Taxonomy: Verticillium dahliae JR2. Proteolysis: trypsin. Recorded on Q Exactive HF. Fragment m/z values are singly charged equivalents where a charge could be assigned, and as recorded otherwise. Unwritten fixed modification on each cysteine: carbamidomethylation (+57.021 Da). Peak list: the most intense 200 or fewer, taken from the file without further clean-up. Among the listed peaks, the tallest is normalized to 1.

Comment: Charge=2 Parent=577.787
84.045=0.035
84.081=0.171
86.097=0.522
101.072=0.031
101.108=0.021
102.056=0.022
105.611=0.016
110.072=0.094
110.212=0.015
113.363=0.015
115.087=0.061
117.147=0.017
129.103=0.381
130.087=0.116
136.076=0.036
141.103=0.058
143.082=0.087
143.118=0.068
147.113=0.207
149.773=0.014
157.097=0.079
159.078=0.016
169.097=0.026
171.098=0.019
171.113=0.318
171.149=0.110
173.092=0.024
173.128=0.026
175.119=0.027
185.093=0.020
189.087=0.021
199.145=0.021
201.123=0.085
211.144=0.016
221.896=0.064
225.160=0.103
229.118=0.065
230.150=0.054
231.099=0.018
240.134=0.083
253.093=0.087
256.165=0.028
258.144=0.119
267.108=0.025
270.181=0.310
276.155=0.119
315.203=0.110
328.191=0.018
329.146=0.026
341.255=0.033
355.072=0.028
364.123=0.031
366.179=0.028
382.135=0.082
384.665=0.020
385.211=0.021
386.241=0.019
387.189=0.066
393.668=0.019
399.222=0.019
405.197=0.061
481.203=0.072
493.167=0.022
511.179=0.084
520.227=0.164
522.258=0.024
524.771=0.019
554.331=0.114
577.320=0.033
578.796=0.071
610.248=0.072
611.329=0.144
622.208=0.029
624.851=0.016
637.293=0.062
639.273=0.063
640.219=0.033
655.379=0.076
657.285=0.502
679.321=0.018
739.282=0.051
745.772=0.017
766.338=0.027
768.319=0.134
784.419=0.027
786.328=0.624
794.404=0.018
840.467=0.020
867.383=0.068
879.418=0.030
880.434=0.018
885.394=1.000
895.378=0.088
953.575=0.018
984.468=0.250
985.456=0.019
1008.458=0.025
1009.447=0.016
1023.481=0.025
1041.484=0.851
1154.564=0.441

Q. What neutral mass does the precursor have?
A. Neutral mass: 1153.559 Da; formula: (m/z − 1.00728) × 2.

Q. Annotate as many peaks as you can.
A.
84.045	imm. E-H2O
84.081	imm. K-NH3
86.097	imm. L/I
101.108	imm. K
102.056	imm. E
110.072	imm. H
129.103	y1-H2O+
130.087	y1-NH3+
143.118	a2+
147.113	y1+
157.097	internal GV
171.113	b2+
171.149	internal VV-CO
199.145	internal VV
201.123	internal VE-CO
229.118	internal VE
253.093	internal HD
256.165	internal GVV
258.144	y2-H2O+
267.108	internal EH
270.181	b3+
276.155	y2+
329.146	y5++
364.123	internal EHD-H2O
366.179	internal VEH
382.135	internal EHD
384.665	y6-H2O++
385.211	internal GVVE
387.189	y3-H2O+
393.668	y6++
405.197	y3+
481.203	internal VEHD
511.179	internal EHDE
520.227	y4+
639.273	y5-H2O+
657.285	y5+
768.319	y6-H2O+
786.328	y6+
867.383	y7-H2O+
879.418	b8+
885.394	y7+
984.468	y8+
1008.458	b9+
1023.481	y9-H2O+
1041.484	y9+
1154.564	precursor+

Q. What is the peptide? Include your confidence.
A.
- IGVVEHDEEK (prob. 99%)

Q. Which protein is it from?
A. 40S ribosomal protein S19 (BJF96_g7062, A0A2J8BY13), residues 111 to 120.

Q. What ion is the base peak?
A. m/z 885.394 is identified as y7+, representing the last 7 residues (VEHDEEK), charge 1+.